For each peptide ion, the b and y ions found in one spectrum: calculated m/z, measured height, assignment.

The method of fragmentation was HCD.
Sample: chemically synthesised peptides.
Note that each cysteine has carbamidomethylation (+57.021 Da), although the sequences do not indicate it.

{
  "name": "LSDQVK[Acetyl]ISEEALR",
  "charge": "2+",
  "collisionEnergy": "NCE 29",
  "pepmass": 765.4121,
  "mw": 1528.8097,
  "peaks": {"175.119": [11, "y1"], "201.123": [9, "b2"], "288.203": [5, "y2"], "316.150": [7, "b3"], "359.240": [8, "y3"], "444.209": [20, "b4"], "488.283": [10, "y4"], "543.277": [16, "b5"], "543.811": [1, "y9++"], "607.841": [1, "y10++"], "617.325": [11, "y5"], "678.356": [1, "b12++"], "704.357": [84, "y6"], "713.383": [14, "b6"], "817.441": [73, "y7"], "826.467": [6, "b7"], "987.547": [100, "y8"], "1086.615": [31, "y9"], "1214.674": [4, "y10"], "1329.701": [4, "y11"], "1416.733": [2, "y12"]}
}

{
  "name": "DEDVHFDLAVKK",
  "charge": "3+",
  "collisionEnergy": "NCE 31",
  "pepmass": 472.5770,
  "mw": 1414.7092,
  "peaks": {"147.113": [25, "y1"], "187.642": [2, "y3++"], "223.160": [7, "y4++"], "245.077": [34, "b2"], "275.208": [26, "y2"], "279.702": [12, "y5++"], "360.104": [7, "b3"], "374.276": [19, "y3"], "410.750": [6, "y7++"], "429.667": [2, "b7++"], "445.313": [30, "y4"], "479.279": [80, "y8++"], "528.814": [28, "y9++"], "558.397": [15, "y5"], "586.327": [100, "y10++"], "596.231": [4, "b5"], "650.848": [13, "y11++"], "673.424": [16, "y6"], "743.299": [4, "b6"], "820.493": [34, "y7"], "858.326": [13, "b7"], "957.552": [8, "y8"], "971.411": [3, "b8"], "1042.448": [3, "b9"]}
}

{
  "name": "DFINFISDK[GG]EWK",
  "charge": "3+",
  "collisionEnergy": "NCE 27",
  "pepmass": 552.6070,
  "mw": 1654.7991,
  "peaks": {"147.113": [16, "y1"], "263.103": [46, "b2"], "333.192": [17, "y2"], "376.187": [8, "b3"], "410.203": [3, "y5++"], "453.719": [12, "y6++"], "462.235": [7, "y3"], "490.230": [7, "b4"], "510.261": [11, "y7++"], "583.796": [20, "y8++"], "637.298": [16, "b5"], "640.817": [40, "y9++"], "697.359": [65, "y10++"], "704.373": [10, "y4"], "750.382": [3, "b6"], "770.893": [4, "y11++"], "819.400": [13, "y5"], "906.432": [100, "y6"], "1019.516": [42, "y7"], "1166.584": [25, "y8"], "1280.627": [4, "y9"]}
}

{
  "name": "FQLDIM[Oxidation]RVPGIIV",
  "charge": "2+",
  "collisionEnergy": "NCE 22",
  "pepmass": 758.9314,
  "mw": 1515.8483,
  "peaks": {"231.170": [26, "y2"], "276.134": [22, "b2"], "389.218": [6, "b3"], "498.329": [62, "y5"], "504.245": [4, "b4"], "510.271": [2, "b8++"], "558.797": [3, "b9++"], "587.308": [12, "b10++"], "597.397": [2, "y6"], "617.329": [4, "b5"], "621.368": [4, "y11++"], "643.850": [100, "b11++"], "685.397": [1, "y12++"], "700.392": [62, "b12++"], "753.498": [4, "y7"], "764.365": [2, "b6"], "900.534": [6, "y8"], "920.466": [2, "b7"], "1013.618": [4, "y9"], "1019.534": [52, "b8"], "1128.645": [7, "y10"], "1173.609": [2, "b10"], "1241.729": [11, "y11"], "1286.693": [19, "b11"]}
}

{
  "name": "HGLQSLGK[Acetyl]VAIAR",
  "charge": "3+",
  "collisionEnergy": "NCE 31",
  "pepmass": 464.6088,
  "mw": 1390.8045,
  "peaks": {"175.119": [12, "y1"], "195.088": [6, "b2"], "218.619": [2, "b4++"], "246.156": [12, "y2"], "262.135": [4, "b5++"], "265.176": [2, "y5++"], "308.172": [7, "b3"], "350.229": [4, "y6++"], "359.240": [22, "y3"], "430.277": [100, "y4"], "432.240": [4, "b8++"], "436.230": [17, "b4"], "523.262": [33, "b5"], "529.346": [84, "y5"], "636.346": [12, "b6"], "693.368": [12, "b7"], "699.451": [13, "y6"], "756.473": [53, "y7"], "863.473": [22, "b8"], "869.557": [2, "y8"], "962.542": [2, "b9"]}
}

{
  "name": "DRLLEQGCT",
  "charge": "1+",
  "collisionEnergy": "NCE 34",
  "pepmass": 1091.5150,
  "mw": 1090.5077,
  "peaks": {"272.135": [18, "b2"], "280.096": [8, "y2"], "337.118": [3, "y3"], "385.219": [7, "b3"], "465.176": [11, "y4"], "498.303": [9, "b4"], "594.219": [4, "y5"], "627.346": [44, "b5"], "707.303": [3, "y6"], "755.405": [7, "b6"], "812.426": [7, "b7"], "820.387": [2, "y7"], "972.457": [12, "b8"], "976.488": [100, "y8"]}
}

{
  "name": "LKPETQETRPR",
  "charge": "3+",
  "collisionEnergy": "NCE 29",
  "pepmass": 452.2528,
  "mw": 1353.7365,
  "peaks": {"242.186": [4, "b2"], "265.164": [2, "y4++"], "272.172": [2, "y2"], "444.238": [6, "y7++"], "508.760": [2, "y8++"], "557.286": [100, "y9++"]}
}

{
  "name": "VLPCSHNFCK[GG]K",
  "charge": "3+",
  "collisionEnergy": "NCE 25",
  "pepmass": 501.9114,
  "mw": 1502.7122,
  "peaks": {"213.160": [10, "b2"], "549.281": [1, "y3"], "597.761": [4, "y8++"], "646.287": [100, "y9++"], "696.350": [1, "y4"], "702.829": [2, "y10++"], "1034.484": [1, "y7"]}
}

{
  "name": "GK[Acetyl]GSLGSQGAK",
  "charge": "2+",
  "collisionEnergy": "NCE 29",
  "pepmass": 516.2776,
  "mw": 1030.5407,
  "peaks": {"147.113": [11, "y1"], "218.150": [1, "y2"], "228.134": [39, "b2"], "275.171": [7, "y3"], "285.156": [11, "b3"], "315.166": [2, "b7++"], "372.188": [3, "b4"], "403.230": [2, "y4"], "443.225": [5, "b10++"], "485.272": [3, "b5"], "487.767": [7, "y10++"], "490.262": [7, "y5"], "547.283": [38, "y6"], "660.367": [14, "y7"], "747.400": [17, "y8"], "804.421": [100, "y9"]}
}